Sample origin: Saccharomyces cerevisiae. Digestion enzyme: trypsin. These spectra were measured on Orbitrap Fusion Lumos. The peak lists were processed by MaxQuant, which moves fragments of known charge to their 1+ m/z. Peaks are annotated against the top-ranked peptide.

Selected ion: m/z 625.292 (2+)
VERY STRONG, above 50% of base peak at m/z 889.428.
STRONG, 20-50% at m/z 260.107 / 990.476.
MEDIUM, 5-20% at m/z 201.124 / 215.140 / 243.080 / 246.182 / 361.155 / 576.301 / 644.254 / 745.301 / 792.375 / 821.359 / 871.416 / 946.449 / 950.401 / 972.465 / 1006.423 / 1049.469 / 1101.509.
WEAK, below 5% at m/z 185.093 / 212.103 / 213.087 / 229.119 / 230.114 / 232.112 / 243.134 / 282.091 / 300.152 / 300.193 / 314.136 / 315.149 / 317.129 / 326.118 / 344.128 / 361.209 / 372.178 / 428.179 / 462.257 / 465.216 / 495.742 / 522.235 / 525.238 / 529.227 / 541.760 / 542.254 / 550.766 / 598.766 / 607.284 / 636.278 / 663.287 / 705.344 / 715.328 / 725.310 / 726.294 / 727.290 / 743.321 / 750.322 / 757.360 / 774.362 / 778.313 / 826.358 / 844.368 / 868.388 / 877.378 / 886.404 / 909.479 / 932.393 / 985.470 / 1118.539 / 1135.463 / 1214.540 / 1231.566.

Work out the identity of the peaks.
* 246.182 = y2 +VK
* 361.209 = y3 +D
* 462.257 = y4 +T
* 576.301 = y5 +N
* 705.344 = y6 +E
* 792.375 = y7 +S
* 889.428 = y8 +P
* 990.476 = y9 +T
* 495.742 = y9²⁺
* 1118.539 = y10 +Q
* 260.107 = b2 +MQ
* 361.155 = b3 +T
* 774.362 = y7-H2O
* 871.416 = y8-H2O
* 972.465 = y9-H2O
* 1101.509 = y10-NH3
* 550.766 = y10-H2O²⁺
* 243.080 = b2-NH3
* 344.128 = b3-NH3
* 232.112 = a2
* 185.093 = int. PS
* 212.103 = int. QT-H2O
* 230.114 = int. QT
* 314.136 = int. PSE
* 428.179 = int. PSEN
* 529.227 = int. PSENT
* 644.254 = int. PSENTD

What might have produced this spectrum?
MQTPSENTDVK, 99%

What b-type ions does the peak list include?
b2 and b3.

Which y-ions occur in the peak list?
y2, y3, y4, y5, y6, y7, y8, y9 and y10.